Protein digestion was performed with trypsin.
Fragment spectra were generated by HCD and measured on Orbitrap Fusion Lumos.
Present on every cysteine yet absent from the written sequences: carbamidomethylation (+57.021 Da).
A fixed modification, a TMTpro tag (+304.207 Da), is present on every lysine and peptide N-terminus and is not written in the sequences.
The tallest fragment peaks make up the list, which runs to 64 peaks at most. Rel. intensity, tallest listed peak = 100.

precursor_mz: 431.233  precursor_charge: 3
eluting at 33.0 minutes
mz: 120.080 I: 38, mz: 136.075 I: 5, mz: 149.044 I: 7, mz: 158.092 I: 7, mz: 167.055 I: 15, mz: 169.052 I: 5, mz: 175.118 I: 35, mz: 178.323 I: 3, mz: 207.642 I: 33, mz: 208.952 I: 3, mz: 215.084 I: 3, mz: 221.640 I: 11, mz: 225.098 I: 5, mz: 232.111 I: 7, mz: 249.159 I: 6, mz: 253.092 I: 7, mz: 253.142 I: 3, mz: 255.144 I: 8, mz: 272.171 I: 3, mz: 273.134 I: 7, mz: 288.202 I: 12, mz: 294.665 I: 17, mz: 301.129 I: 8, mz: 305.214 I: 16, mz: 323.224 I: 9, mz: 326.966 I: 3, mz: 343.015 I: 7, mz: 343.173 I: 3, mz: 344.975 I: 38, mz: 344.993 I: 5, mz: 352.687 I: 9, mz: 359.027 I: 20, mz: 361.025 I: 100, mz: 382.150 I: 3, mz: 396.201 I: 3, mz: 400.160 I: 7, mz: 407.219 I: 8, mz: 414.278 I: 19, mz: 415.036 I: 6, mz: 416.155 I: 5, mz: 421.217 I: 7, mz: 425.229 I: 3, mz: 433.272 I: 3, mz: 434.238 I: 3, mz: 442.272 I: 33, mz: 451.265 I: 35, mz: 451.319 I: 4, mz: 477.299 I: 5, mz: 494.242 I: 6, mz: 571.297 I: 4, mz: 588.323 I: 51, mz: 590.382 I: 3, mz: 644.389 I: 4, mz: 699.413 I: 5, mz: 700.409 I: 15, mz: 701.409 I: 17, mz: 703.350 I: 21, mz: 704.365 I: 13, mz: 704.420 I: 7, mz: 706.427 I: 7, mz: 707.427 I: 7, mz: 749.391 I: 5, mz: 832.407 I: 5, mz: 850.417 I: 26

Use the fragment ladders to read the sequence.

Precursor m/z 431.233 at 3+ works out to 1290.677 Da neutral mass.

The y ions, taken from the C-terminus, build up from water plus a proton (19.018):
y1 175.118: +156.100 = R
y2 288.202: +113.084 = L/I
y3 451.265: +163.063 = Y
y4 588.323: +137.058 = H
y5 703.350: +115.027 = D
y6 850.417: +147.067 = F
The whole peptide (MH+) lies 441.27 above the last y ion, matching H with the terminal +304.21

b series read N-terminus first; origin at a proton (1.007):
b1 442.272: +441.265 = H with the terminal +304.21
b3 704.365: +262.093 = a gap, perhaps D + F, or M + M

With a calculated mass of 1290.679 Da, HFDHYIR is the matched peptide. Note that the steps do not separate L from I.

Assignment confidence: confident, 99%
Peaks accounted for: imm(F) (120.080), imm(Y) (136.075), y1-NH3 (158.092), y1 (175.118), b1++ (221.640), internal DH-CO (225.098), internal DH (253.092), internal HY-CO (273.134), y2 (288.202), y4++ (294.665), internal HY (301.129), intact tag (305.214), y5-H2O++ (343.173), b3++ (352.687), internal FDH (400.160), a1 (414.278), internal DHY (416.155), b4++ (421.217), p-H2O+++ (425.229), y3-NH3 (434.238), b1 (442.272), y3 (451.265), y4-NH3 (571.297), y4 (588.323), y5 (703.350), b3 (704.365), y6-H2O (832.407), y6 (850.417)